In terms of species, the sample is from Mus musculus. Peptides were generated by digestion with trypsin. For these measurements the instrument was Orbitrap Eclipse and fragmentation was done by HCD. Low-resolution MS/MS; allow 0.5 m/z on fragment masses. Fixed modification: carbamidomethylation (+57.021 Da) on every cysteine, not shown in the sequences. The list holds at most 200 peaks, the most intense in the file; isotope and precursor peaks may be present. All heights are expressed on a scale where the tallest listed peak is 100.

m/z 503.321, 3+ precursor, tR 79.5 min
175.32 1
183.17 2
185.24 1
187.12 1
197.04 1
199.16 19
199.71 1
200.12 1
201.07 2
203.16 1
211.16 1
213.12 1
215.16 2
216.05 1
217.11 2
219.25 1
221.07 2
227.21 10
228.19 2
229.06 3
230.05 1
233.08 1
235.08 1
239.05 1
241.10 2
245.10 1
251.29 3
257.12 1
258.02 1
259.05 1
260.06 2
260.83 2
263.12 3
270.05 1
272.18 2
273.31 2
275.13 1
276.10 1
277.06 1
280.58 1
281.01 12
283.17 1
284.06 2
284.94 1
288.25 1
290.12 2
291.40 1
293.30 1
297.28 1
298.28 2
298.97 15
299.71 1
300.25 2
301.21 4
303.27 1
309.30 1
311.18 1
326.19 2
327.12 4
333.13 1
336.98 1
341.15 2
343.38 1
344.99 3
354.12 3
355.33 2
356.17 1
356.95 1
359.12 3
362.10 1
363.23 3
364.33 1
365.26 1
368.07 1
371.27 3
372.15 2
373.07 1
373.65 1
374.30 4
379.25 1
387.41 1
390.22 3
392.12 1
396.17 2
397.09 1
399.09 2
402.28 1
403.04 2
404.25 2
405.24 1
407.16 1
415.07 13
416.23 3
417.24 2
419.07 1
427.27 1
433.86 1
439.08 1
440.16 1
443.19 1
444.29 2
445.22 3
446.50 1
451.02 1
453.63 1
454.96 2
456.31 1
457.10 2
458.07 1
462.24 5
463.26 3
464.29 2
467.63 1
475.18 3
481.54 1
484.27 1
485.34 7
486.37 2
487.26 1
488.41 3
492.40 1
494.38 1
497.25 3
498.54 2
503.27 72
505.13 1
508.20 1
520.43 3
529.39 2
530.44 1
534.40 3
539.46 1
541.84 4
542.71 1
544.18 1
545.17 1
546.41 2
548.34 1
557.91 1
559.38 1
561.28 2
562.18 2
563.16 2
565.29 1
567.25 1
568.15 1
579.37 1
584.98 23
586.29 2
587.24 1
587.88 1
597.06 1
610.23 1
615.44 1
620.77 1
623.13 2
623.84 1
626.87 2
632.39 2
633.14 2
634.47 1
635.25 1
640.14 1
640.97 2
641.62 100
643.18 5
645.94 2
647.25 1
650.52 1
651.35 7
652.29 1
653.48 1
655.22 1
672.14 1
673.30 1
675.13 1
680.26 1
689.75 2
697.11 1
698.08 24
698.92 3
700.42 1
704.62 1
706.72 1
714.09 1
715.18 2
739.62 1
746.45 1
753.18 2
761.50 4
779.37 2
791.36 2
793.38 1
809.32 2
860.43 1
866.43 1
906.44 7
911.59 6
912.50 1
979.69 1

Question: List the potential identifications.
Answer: LLITRPVWLQLR
Chance of being right: 99%

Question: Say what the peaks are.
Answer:
199.16 → a2
227.21 → b2
529.39 → y4
530.44 → y4 M+1
534.40 → y8^2
584.98 → y9^2
641.62 → y10^2
698.08 → y11^2
911.59 → y7
912.50 → y7 M+1